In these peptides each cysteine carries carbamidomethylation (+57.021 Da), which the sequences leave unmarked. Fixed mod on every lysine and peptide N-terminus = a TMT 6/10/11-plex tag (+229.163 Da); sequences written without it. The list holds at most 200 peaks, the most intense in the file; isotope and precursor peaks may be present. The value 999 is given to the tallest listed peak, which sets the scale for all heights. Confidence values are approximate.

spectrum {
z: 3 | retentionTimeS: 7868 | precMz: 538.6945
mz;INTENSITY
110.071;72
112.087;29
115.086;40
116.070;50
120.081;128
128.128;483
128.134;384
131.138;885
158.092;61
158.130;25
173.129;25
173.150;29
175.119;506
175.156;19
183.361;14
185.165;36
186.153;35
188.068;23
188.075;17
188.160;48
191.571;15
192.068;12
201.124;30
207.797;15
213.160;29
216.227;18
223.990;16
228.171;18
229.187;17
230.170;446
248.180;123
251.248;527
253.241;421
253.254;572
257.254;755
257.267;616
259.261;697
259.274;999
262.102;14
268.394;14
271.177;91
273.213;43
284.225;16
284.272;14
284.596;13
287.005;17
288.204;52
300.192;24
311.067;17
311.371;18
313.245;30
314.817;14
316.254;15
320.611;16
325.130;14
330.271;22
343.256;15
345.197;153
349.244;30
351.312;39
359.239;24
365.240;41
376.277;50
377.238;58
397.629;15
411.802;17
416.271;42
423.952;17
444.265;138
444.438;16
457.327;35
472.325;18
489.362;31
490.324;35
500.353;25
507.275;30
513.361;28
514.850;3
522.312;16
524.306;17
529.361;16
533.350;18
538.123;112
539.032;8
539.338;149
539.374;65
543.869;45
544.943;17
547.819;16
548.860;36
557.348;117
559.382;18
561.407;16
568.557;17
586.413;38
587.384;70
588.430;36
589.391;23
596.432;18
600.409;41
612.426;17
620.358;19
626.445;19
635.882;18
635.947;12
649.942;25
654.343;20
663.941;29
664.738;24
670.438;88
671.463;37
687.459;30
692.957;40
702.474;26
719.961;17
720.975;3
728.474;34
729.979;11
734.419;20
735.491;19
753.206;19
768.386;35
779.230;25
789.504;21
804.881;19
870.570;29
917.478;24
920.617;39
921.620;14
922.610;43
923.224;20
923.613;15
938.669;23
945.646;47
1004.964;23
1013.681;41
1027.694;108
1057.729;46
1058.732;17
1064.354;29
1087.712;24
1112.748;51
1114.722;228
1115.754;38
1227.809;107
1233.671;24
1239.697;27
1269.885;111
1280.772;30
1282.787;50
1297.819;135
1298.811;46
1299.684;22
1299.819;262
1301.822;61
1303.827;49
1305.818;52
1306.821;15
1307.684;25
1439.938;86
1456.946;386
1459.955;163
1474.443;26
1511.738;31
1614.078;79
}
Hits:
* DVILKSIVLR	near certain
Modified residues: only the fixed ones
Chemical formula: C69[13C]8H138N16[15N]2O18
Error: -1.8 ppm
Matched intensity: 32%
Bond coverage: 9 of 9
Protein match: Vitellogenin (MGAL_10B083961, A0A8B6F3S5)
Location: 1427-1436
Species: Mytilus galloprovincialis
Measured neutral mass: 1613.062 Da
Identified fragments:
ion	m/z
reporter ion	131.138
y1	175.119
reporter ion	128.128
whole tag	230.170
reporter ion	128.134
b6	1114.722
b1	345.197
b2	444.265
b3	557.348
y9	1269.885
b5	1027.694
b7	1227.809
y2-NH3	271.177
b4	670.438
b9	1439.938
p	1614.078
y5	587.384
y1-NH3	158.092
y2	288.204
y7	1057.729
a2	416.271
b6-H2O++	548.860
immonium R-NH3	112.087
b8++	663.941
y4	500.353
y9-H2O++	626.445
y7 isotope	1058.732
y7++	529.361

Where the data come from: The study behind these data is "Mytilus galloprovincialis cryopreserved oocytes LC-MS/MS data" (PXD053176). In terms of species, the sample is from Mytilus galloprovincialis. The sample: material: oocytes; multiplexed conditions: seawater control, DMSO 1.5 M, ethylene glycol 1.5 M, each cryoprotectant with flash freezing or monitored slow freezing; fraction: 8. Digestion of the proteins employed trypsin. What were the spectra measured on? LTQ Orbitrap Elite.